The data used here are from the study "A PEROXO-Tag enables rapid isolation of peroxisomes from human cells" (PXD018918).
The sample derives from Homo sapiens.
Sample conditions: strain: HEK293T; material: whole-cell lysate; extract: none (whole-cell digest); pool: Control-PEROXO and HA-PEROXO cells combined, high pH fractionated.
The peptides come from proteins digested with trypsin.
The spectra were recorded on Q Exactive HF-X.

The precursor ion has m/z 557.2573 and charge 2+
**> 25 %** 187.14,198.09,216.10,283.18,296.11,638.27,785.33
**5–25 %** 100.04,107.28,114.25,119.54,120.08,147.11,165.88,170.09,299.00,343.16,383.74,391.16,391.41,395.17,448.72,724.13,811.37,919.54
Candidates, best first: {"GGTLFGGEVC(+45.99)K": "99%"}
Modifications: methylthio (MMTS) blocking on C10 | Chemical formula: C47H76N12O15S2 | Explained intensity: 57% | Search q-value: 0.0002 | Observed mass: 1112.500 Da
Fragment ions:
785.33 y7
638.27 y6
216.10 b3
296.11 y2
198.09 b3-H2O
120.08 immonium F
391.16 FGGE internal
147.11 y1
395.17 y3
343.16 GGEV internal